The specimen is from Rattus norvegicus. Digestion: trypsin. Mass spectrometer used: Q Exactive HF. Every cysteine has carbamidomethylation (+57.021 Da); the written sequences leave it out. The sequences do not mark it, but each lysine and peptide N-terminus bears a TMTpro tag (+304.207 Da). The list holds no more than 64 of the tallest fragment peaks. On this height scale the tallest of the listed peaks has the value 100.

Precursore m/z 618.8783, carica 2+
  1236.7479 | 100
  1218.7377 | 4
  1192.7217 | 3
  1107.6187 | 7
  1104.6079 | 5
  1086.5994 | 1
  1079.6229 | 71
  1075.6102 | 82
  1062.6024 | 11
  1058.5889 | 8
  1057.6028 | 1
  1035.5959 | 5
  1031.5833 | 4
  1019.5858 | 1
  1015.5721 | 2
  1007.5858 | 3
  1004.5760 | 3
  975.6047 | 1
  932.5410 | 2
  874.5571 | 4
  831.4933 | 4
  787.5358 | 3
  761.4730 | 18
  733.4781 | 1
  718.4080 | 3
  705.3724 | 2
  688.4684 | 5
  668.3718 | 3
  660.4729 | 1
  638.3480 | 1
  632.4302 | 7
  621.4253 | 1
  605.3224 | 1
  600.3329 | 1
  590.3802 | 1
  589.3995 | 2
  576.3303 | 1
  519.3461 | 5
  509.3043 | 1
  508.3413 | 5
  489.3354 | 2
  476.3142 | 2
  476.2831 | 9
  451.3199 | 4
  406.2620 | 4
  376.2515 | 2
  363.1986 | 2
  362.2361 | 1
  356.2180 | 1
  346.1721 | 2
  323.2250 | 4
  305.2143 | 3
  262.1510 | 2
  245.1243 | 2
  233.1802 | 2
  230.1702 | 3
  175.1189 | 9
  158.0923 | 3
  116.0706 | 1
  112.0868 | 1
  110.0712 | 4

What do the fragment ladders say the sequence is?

For the precursor at m/z 618.8783 in charge state 2+, the neutral mass is 1235.742 Da.

y series from the C-terminal end, starting value H2O + H+ (19.018):
y1 175.1189: +156.1011 = R
y2 262.1510: +87.0321 = S
y3 363.1986: +101.0476 = T
y4 476.2831: +113.0845 = L/I
y5 605.3224: +129.0393 = E
y6 718.4080: +113.0856 = L/I
y7 831.4933: +113.0853 = L/I
Beyond the last y ion, up to the whole peptide (MH+): 405.26 = T with the terminal +304.21

In the b series, reading runs from the N-terminus and begins at a proton (1.007):
b1 406.2620: +405.2547 = T with the terminal +304.21
b2 519.3461: +113.0841 = L/I
b3 632.4302: +113.0841 = L/I
b4 761.4730: +129.0428 = E
b5 874.5571: +113.0841 = L/I
b6 975.6047: +101.0476 = T
Interval from the last b ion to the full peptide (MH+ less H2O): 243.13 = a gap that could be R + S

TILEITSR is the matched peptide, and its calculated mass is 1235.741 Da. The mass differences alone cannot distinguish L from I.

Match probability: 0.99
Interpreted peaks:
112.09 Imm-R-NH3
158.09 y1-NH3
175.12 y1
245.12 y2-NH3
262.15 y2
305.21 intact tag
346.17 y3-NH3
363.20 y3
406.26 b1
476.28 y4
519.35 b2
605.32 y5
632.43 b3
718.41 y6
733.48 a4
761.47 b4
831.49 y7
874.56 b5
975.60 b6
1236.75 p